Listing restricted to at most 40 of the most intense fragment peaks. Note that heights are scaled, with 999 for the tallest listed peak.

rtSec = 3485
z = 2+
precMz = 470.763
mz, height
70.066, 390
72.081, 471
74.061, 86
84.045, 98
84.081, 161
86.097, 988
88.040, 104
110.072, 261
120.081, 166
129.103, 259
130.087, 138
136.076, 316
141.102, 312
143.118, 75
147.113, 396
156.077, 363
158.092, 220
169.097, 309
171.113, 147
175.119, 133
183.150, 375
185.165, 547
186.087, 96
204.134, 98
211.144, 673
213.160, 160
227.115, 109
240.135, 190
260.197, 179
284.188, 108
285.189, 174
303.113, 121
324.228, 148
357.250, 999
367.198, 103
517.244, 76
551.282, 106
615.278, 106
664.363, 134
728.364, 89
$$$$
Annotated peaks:
147.113,y1
204.134,y2
367.198,y3
615.278,y5
728.364,y6
213.160,b2
129.103,y1-H2O
130.087,y1-NH3
551.282,y5-CH4SO
664.363,y6-CH4SO
185.165,a2
72.081,imm V
74.061,imm T
84.081,imm K-NH3
86.097,imm L/I
136.076,imm Y
Match: VLITM(+15.99)YGK
Conf.: firm, 99%
Also possible: none
PTMs: oxidation on M5; Formula: C43H73N9O12S; Intensity explained: 42%; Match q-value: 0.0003; Taxon: Caenorhabditis elegans; Observed mass: 939.511 Da

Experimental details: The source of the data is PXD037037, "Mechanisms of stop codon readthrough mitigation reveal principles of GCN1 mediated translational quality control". Species in the dataset: Caenorhabditis elegans and Homo sapiens. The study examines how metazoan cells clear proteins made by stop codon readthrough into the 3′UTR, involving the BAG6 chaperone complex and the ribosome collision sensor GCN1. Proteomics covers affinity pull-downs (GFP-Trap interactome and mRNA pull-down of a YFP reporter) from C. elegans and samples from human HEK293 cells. Digested with trypsin. For these measurements the instrument was Q Exactive HF and fragmentation was done by HCD.